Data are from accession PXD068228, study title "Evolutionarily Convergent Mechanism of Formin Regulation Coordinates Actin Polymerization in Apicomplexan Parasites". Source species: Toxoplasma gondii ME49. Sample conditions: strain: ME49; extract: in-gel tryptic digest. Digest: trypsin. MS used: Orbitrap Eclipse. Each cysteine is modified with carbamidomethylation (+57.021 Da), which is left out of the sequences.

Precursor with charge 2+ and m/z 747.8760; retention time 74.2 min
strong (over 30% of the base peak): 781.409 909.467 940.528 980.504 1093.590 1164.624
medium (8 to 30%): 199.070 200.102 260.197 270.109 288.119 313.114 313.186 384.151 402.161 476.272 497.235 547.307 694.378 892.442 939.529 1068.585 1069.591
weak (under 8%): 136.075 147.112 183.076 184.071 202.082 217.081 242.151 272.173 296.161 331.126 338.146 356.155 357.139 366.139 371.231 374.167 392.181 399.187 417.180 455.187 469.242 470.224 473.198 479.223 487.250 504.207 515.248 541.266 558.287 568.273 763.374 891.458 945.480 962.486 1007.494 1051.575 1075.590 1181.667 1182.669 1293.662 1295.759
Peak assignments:
y1: 147.112
y2: 260.197
y4: 476.272
y5: 547.307
y6: 694.378
y7: 781.409
y8: 909.467
y9: 980.504
y10: 1093.590
y11: 1164.624
y12: 1293.662
b3: 202.082
b4: 331.126
b5: 402.161
b6: 515.248
y3-H2O: 371.231
y8-H2O: 891.458
y8-NH3: 892.442
y9-H2O: 962.486
y10-H2O: 1075.590
b3-H2O: 184.071
b4-H2O: 313.114
b5-H2O: 384.151
b6-H2O: 497.235
b7-H2O: 568.273
a5: 374.167
a6: 487.250
internal SE-H2O: 199.070
internal AQ: 200.102
internal SE: 217.081
internal SEA-H2O: 270.109
internal SEA: 288.119
internal LAQ: 313.186
Top hit: GGSEALAQSFASELK, firm
Modifications: none
Molecular formula: C64H103N17O24
Theoretical neutral mass: 1493.7362 Da
Mass error: +0.8 ppm
Intensity explained: 73%
Bond coverage: 11 of 14
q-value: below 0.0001
Organism: Toxoplasma gondii
Measured neutral mass: 1493.737 Da